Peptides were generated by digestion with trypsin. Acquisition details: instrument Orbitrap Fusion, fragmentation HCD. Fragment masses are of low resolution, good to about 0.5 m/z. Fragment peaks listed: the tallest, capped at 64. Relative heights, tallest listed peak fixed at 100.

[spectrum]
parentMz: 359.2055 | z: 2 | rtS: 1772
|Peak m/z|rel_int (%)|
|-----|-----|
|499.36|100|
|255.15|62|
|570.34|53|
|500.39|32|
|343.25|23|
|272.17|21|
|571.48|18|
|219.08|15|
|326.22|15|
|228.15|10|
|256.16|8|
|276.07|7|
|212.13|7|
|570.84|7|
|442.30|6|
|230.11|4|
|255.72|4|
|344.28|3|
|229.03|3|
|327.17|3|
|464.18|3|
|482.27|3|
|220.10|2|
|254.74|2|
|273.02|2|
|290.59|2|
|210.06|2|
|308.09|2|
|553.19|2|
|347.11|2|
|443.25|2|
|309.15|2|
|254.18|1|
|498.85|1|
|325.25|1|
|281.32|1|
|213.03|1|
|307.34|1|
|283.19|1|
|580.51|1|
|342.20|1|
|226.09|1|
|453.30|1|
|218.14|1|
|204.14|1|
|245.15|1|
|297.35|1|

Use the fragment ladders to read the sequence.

With a charge of 2+, the precursor at m/z 359.2055 amounts to 716.396 Da as a neutral molecule.

y ions: C-terminus first, starting mass water plus a proton (19.018):
y2 272.17: +253.15 = a gap, perhaps P + R
y3 343.25: +71.08 = A
y4 442.30: +99.05 = V
y5 499.36: +57.06 = G
y6 570.34: +70.98 = A
Mass difference, last y ion to MH+: 147.06 = F

b ladder (N-terminus first), start = proton (1.007):
b2 219.08: +218.07 = a gap, perhaps A + F, or A + M(+15.99), or C + D, or M + S
b3 276.07: +56.99 = G

Putting the steps together: FAGVA[253.15]. This is not a full sequence.

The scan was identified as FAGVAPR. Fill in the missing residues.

The gap of 253.15 is PR, calculated 253.154.
The peptide's calculated mass is 716.397 Da.

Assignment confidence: 99%
Marked peaks: [(219.08, "b2"), (255.15, "y2-NH3"), (272.17, "y2"), (276.07, "b3"), (326.22, "y3-NH3"), (343.25, "y3"), (442.30, "y4"), (443.25, "y4 iso1"), (482.27, "y5-NH3"), (499.36, "y5"), (500.39, "y5 iso1"), (570.34, "y6")]